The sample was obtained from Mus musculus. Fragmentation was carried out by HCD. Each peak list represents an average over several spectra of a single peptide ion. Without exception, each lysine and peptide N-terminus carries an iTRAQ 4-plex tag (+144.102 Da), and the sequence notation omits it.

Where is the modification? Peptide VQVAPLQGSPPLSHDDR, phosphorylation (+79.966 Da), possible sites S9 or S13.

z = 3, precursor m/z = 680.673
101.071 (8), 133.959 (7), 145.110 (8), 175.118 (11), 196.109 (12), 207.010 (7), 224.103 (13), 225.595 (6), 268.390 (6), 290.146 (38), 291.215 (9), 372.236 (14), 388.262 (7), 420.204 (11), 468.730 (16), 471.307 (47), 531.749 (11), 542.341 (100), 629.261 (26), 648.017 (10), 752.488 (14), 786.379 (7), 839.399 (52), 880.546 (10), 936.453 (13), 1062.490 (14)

There is a fit between y8++ at 468.730, y5 at 629.261 and y7 at 839.399 and S9, and none between y8++ at 468.730, y5 at 629.261 and y7 at 839.399 and S13. The position is S9, as in VQVAPLQGS[Phospho]PPLSHDDR.

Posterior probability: 0.99
Assignments:
101.071: imm Q
145.110: cleaved tag
175.118: y1
290.146: y2
372.236: b2
420.204: y7++
468.730: y8++
471.307: b3
531.749: y10-H3PO4++
542.341: b4
629.261: y5
648.017: prec-H3PO4+++
839.399: y7
880.546: b7
936.453: y8
1062.490: y10-H3PO4